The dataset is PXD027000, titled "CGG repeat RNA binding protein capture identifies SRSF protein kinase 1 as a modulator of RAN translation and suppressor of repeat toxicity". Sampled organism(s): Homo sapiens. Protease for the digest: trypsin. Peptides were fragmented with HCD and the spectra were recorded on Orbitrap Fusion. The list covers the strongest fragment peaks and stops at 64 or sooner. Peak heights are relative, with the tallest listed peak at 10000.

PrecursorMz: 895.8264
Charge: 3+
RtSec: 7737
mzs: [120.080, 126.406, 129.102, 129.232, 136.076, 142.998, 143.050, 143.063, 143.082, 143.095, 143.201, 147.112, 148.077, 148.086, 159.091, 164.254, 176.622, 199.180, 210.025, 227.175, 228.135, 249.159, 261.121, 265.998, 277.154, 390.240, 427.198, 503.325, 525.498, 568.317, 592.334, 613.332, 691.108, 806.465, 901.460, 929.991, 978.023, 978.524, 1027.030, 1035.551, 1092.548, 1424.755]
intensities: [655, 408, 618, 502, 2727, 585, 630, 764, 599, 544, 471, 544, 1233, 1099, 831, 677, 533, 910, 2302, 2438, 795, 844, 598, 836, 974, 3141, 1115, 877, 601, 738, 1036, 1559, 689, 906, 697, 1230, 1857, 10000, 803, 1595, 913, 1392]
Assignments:
568.317 y5
929.991 y16++
978.524 y17++
1035.551 y18++
227.175 b2
390.240 b3
503.325 b4
1027.030 y18-NH3++
199.180 a2
228.135 LN internal
249.159 LY-CO internal
277.154 LY internal
136.076 imm(Y)
Plausible peptides: {"LLYILNPPETQVEK(+8.01)EQITGQIDK(+8.01)": "90%"}
Elemental formula: C108[13C]12H197N25[15N]4O39; Species: Homo sapiens; Order not shown by the fragments: P8-T18, G19-K23